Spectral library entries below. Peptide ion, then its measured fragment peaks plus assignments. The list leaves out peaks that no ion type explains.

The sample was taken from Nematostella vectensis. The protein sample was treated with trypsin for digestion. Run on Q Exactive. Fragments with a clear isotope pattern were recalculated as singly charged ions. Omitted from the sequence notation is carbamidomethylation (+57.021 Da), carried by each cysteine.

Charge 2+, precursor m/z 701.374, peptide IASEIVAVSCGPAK
BEGIN PEAKS
888.460 / 100.00 "y9"
789.391 / 84.42 "y8"
619.286 / 61.67 "y6"
718.354 / 46.12 "y7"
401.202 / 39.55 "b4"
185.128 / 39.06 "b2"
1001.542 / 33.76 "y10"
1217.619 / 22.71 "y12"
330.166 / 21.80 "internal-SEI"
217.082 / 20.04 "internal-SE"
372.224 / 19.49 "y4"
532.255 / 17.40 "y5"
383.192 / 17.33 "b4-H2O"
157.134 / 17.24 "a2"
272.160 / 10.86 "b3"
288.118 / 10.61 "internal-ASE"
129.102 / 10.60 "y1-H2O"
254.150 / 10.41 "b3-H2O"
315.202 / 10.12 "y3"
270.109 / 9.74 "internal-ASE-H2O"
1130.585 / 8.13 "y11"
312.155 / 7.12 "internal-SEI-H2O"
159.076 / 6.79 "internal-AS"
486.291 / 6.58 "a5"
496.274 / 6.24 "b5-H2O"
514.287 / 5.80 "b5"
243.133 / 3.80 "internal-EI"
147.113 / 3.73 "y1"
215.139 / 3.46 "internal-EI-CO"
END PEAKS
Estimated confidence: 99%

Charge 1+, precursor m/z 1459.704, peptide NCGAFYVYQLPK
BEGIN PEAKS
1216.545 / 100.00 "b10"
648.371 / 57.80 "y5"
1103.462 / 47.95 "b9"
1199.517 / 43.70 "b10-NH3"
1442.677 / 43.47 "prec-NH3"
795.311 / 35.80 "b7-NH3"
812.338 / 35.51 "b7"
713.271 / 22.20 "b6"
696.244 / 21.82 "b6-NH3"
1086.435 / 21.46 "b9-NH3"
747.440 / 21.33 "y6"
975.399 / 20.81 "b8"
958.375 / 19.85 "b8-NH3"
485.308 / 18.65 "y4"
910.500 / 13.61 "y7"
550.208 / 13.60 "b5"
244.165 / 13.32 "y2"
403.140 / 12.49 "b4"
1188.547 / 10.02 "a10"
1057.568 / 9.01 "y8"
784.345 / 8.93 "a7"
1198.537 / 8.89 "b10-H2O"
1185.633 / 8.12 "y10"
685.276 / 6.10 "a6"
292.129 / 5.78 "internal-YQ"
391.197 / 5.71 "internal-VYQ"
END PEAKS
Estimated confidence: 99%

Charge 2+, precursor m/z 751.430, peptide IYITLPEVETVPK
BEGIN PEAKS
898.489 / 100.00 "y8"
249.160 / 88.43 "a2"
277.155 / 77.59 "b2"
136.076 / 66.85 "imm Y"
473.275 / 30.62 "b4-H2O"
129.103 / 22.68 "y1-H2O"
1112.611 / 22.17 "y10"
244.166 / 20.14 "y2"
655.332 / 20.08 "internal-PEVETV"
310.212 / 19.70 "internal-ITL-H2O"
455.214 / 18.03 "internal-PEVE"
215.139 / 16.21 "internal-IT"
1225.702 / 15.88 "y11"
326.170 / 13.90 "internal-PEV"
491.287 / 12.59 "b4"
556.259 / 11.90 "internal-PEVET"
197.129 / 11.73 "internal-VP"
449.749 / 11.35 "y8^2"
1011.569 / 9.03 "y9"
444.283 / 4.92 "y4"
328.225 / 4.91 "internal-ITL"
130.086 / 4.75 "y1-NH3"
229.118 / 4.49 "internal-EV"
227.102 / 4.44 "internal-PE"
390.239 / 4.44 "b3"
END PEAKS
Estimated confidence: 99%

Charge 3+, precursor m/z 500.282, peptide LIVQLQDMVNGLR
BEGIN PEAKS
1385.748 / 100.00 "y12"
459.270 / 22.31 "y4"
199.180 / 18.60 "a2"
175.119 / 17.07 "y1"
558.336 / 12.78 "y5"
227.175 / 12.70 "b2"
804.401 / 9.22 "y7"
442.243 / 6.15 "y4-NH3"
104.053 / 5.37 "imm M"
345.224 / 4.50 "y3"
689.377 / 4.21 "y6"
454.300 / 3.54 "b4"
158.092 / 3.41 "y1-NH3"
END PEAKS
Estimated confidence: 90%

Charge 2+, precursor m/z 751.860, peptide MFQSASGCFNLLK
BEGIN PEAKS
251.121 / 100.00 "a2"
1096.544 / 74.80 "y10"
120.081 / 59.81 "imm F"
938.475 / 57.47 "y8"
1206.594 / 44.31 "y11-H2O"
1009.515 / 35.38 "y9"
129.102 / 32.35 "y1-H2O"
147.113 / 28.49 "y1"
279.116 / 26.44 "b2"
276.134 / 24.02 "internal-FQ"
1207.579 / 24.02 "y11-NH3"
851.444 / 21.41 "y7"
104.053 / 18.96 "imm M"
130.086 / 16.81 "y1-NH3"
407.174 / 16.05 "b3"
1224.596 / 15.48 "y11"
260.197 / 13.65 "y2"
216.098 / 10.78 "internal-QS"
198.087 / 9.86 "internal-QS-H2O"
794.419 / 9.78 "y6"
634.393 / 9.71 "y5"
487.322 / 8.33 "y4"
END PEAKS
Estimated confidence: 99%